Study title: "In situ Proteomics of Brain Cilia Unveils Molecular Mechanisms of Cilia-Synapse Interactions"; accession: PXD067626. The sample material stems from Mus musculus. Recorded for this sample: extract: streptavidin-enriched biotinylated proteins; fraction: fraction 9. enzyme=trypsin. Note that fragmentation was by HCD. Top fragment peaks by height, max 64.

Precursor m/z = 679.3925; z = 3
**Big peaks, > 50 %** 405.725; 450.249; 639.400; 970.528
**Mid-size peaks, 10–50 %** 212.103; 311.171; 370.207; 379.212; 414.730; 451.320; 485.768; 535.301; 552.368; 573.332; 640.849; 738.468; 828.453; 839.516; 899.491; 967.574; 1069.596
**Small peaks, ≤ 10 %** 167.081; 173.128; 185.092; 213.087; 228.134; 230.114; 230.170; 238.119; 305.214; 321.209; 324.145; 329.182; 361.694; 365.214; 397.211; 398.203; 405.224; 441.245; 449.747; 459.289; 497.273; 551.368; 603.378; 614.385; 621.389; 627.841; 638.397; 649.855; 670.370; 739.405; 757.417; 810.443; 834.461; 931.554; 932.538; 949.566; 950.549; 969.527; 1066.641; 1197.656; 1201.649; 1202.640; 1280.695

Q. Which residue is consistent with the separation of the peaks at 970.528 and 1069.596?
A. The spacing of 99.068 matches valine (V), whose residue mass is 99.068.

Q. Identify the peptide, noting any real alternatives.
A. [+304.2071]-PGNPSAAAVQTVSTK[+304.2071] - 99%

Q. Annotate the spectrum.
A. 167.081 int PS-H2O, 185.092 int PS, 212.103 int NP, 228.134 int VQ, 230.114 int QT, 305.214 whole tag, 311.171 int VQT-H2O, 329.182 int VQT, 370.207 int AAVQ, 398.203 int PSAAA, 451.320 y1+, 459.289 b2+, 497.273 int PSAAAV, 552.368 y2+, 573.332 b3+, 621.389 y3-H2O+, 639.400 y3+, 738.468 y4+, 739.405 b5-H2O+, 757.417 b5+, 810.443 b6-H2O+, 828.453 b6+, 839.516 y5+, 899.491 b7+, 949.566 y6-H2O+, 950.549 y6-NH3+, 967.574 y6+, 970.528 b8+, 1066.641 y7+, 1069.596 b9+, 1197.656 b10+, 1280.695 b11-H2O+

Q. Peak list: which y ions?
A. y1, y2, y3, y4, y5, y6 and y7.